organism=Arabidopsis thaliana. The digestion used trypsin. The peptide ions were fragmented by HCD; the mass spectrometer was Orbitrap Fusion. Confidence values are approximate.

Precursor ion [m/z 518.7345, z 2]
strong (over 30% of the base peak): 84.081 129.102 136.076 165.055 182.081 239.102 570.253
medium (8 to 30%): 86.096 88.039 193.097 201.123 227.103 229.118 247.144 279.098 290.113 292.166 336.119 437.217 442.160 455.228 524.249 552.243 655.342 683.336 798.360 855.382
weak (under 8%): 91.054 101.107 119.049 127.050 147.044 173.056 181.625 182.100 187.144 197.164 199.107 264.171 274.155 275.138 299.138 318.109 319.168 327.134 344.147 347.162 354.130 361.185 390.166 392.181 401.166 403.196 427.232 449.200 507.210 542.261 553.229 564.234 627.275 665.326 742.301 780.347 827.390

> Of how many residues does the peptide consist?
Residues: 8.

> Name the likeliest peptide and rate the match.
KYYDIDGY
ID confidence: 99%

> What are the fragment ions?
136.076 -> Y immonium, 182.081 -> y1, 239.102 -> y2, 84.081 -> K-NH3 immonium, 570.253 -> b4, 86.096 -> L/I immonium, 683.336 -> b5, 201.123 -> DI-CO internal, 455.228 -> b3, 798.360 -> b6, 655.342 -> a5, 442.160 -> YYD internal, 437.217 -> b3-H2O, 855.382 -> b7, 292.166 -> b2, 336.119 -> y3-H2O, 552.243 -> b4-H2O, 279.098 -> YD internal, 229.118 -> DI internal, 88.039 -> D immonium, 507.210 -> YDID internal, 354.130 -> y3, 299.138 -> YY-CO internal, 327.134 -> YY internal, 173.056 -> DG internal, 274.155 -> b2-H2O, 101.107 -> a1, 827.390 -> a7, 427.232 -> a3, 264.171 -> a2, 401.166 -> DIDG internal, 449.200 -> y4-H2O, 780.347 -> b6-H2O, 392.181 -> YDI internal, 553.229 -> b4-NH3, 344.147 -> DID internal, 665.326 -> b5-H2O, 275.138 -> b2-NH3, 564.234 -> y5-H2O, 542.261 -> a4

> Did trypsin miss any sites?
The sequence shows 1: after K1.

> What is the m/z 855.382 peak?
Peak m/z 855.382 -> b7: the first 7 residues (KYYDIDG), charge 1+.